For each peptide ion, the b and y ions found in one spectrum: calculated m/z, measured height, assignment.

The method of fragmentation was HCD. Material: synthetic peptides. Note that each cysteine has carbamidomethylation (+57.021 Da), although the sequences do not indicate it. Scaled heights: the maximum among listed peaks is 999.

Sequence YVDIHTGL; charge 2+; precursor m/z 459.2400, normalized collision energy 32
132.102	100	y(1)
189.123	70	y(2)
263.139	230	b(2)
290.171	110	y(3)
314.658	20	b(5)²⁺
378.166	100	b(3)
427.230	929	y(4)
540.314	310	y(5)
628.309	20	b(5)
655.341	999	y(6)
754.409	310	y(7)

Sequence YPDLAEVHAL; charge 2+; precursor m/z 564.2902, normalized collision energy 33
132.102	180	y(1)
203.139	140	y(2)
261.123	150	b(2)
340.198	799	y(3)
376.150	290	b(3)
439.266	270	y(4)
463.224	300	b(8)²⁺
482.759	999	y(9)²⁺
489.234	60	b(4)
498.743	50	b(9)²⁺
560.271	30	b(5)
568.309	190	y(5)
639.346	539	y(6)
689.314	130	b(6)
752.430	450	y(7)
788.383	180	b(7)
867.457	689	y(8)
925.441	20	b(8)
964.510	270	y(9)
996.479	50	b(9)

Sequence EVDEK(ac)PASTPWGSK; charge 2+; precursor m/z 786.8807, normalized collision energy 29
229.118	30	b(2)
291.166	40	y(3)
344.145	30	b(3)
465.738	30	y(9)²⁺
473.188	40	b(4)
477.246	10	y(4)
550.790	70	y(10)²⁺
574.298	210	y(5)
643.293	50	b(5)
675.346	50	y(6)
762.378	70	y(7)
833.415	50	y(8)
930.468	999	y(9)
1100.573	90	y(10)
1229.616	20	y(11)
1344.643	50	y(12)

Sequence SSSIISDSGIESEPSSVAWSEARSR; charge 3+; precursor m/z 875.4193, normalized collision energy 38
175.071	130	b(2)
175.119	467	y(1)
262.103	130	b(3)
262.151	130	y(2)
353.186	87	y(6)²⁺
375.187	98	b(4)
446.225	54	y(7)²⁺
489.289	152	y(4)
574.794	54	y(10)²⁺
618.310	65	y(11)²⁺
666.836	999	y(12)²⁺
705.364	109	y(6)
731.358	65	y(13)²⁺
774.874	293	y(14)²⁺
839.395	239	y(15)²⁺
891.443	98	y(7)
895.937	87	y(16)²⁺
924.448	174	y(17)²⁺
962.480	87	y(8)
967.964	640	y(18)²⁺
1025.477	130	y(19)²⁺
1068.993	391	y(20)²⁺
1125.535	130	y(21)²⁺
1332.666	206	y(12)